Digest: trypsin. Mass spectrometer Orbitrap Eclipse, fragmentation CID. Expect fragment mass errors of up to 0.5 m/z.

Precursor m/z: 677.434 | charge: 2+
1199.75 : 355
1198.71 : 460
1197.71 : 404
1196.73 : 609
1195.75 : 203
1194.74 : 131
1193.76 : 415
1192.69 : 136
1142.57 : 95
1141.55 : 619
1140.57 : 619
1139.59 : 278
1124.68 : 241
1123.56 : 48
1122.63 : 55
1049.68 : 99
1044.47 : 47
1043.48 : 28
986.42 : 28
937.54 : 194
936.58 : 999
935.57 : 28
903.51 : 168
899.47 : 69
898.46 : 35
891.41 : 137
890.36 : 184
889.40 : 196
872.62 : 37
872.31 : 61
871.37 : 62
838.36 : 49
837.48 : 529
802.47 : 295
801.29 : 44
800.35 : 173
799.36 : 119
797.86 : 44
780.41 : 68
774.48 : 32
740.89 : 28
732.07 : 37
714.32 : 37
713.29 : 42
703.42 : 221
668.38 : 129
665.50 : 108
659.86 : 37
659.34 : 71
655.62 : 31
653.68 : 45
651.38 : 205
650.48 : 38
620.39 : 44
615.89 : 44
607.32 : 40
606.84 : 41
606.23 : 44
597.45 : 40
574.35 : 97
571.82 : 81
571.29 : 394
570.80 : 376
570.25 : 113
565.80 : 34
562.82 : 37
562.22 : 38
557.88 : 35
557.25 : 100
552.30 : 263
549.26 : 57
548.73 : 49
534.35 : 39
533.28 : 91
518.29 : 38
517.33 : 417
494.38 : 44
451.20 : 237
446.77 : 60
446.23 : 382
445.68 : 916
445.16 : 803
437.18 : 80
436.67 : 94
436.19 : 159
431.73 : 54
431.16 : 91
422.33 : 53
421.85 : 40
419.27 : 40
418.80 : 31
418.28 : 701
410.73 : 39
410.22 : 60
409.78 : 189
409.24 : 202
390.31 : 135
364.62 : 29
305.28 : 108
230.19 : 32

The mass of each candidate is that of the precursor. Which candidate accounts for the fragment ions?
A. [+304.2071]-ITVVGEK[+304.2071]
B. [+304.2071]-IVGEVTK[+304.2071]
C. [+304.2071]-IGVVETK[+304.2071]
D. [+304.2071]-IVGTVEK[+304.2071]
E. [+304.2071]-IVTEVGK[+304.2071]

B: [+304.2071]-IVGEVTK[+304.2071]. How many b and y ions does each candidate match? 5 for A, 14 for B, 9 for C, 11 for D and 8 for E.

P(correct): 0.99
Assigned peaks:
y1+: 451.20
y2+: 552.30
y3+: 651.38
y4+: 780.41
y5+: 837.48
y6+: 936.58
b1+: 418.28
b2+: 517.33
b3+: 574.35
b4+: 703.42
b5+: 802.47
b6+: 903.51
a1+: 390.31
a5+: 774.48
parent-H2O++: 668.38
b2+ M+1: 518.29
y5+ M+1: 838.36
y6+ M+1: 937.54